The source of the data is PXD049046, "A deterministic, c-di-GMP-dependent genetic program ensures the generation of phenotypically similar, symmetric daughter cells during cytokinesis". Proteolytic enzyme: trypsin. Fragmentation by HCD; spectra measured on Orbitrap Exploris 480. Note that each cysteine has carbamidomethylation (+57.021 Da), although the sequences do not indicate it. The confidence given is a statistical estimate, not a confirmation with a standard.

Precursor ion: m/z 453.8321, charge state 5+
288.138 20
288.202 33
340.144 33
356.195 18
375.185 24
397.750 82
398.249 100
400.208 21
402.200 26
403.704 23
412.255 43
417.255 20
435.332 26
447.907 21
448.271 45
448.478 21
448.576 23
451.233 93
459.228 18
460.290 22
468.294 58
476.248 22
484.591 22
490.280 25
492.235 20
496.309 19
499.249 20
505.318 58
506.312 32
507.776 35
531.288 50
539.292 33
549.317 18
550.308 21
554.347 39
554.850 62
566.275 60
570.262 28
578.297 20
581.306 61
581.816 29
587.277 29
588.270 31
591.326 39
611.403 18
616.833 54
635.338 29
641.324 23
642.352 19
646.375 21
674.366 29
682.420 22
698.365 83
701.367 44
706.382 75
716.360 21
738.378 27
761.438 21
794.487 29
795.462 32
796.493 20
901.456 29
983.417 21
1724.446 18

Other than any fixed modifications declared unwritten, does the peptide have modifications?
No.

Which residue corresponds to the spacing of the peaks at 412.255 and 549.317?
A residue mass of 137.059, that of histidine (H), matches the observed gap of 137.062.

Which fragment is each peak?
412.255: y4 | 549.317: y5 +H | 901.456: y8 +SQH | 451.233: y8++ | 507.776: y9++ +L | 581.306: y10++ +F | 616.833: y11++ +A | 698.365: y12++ +Y | 531.288: y14+++ +PV | 402.200: b4 | 459.228: b5 +G | 587.277: b6 +Q | 570.262: b6-NH3 | 476.248: int FLSQ | 578.297: int PVYAF

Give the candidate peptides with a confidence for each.
1. TKGDGQSPVYAFLSQHHPAPK (confident, 99%)

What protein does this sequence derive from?
Glutathione peroxidase (HNV28_25630, A0A7Y4IN48), residues 97 to 117.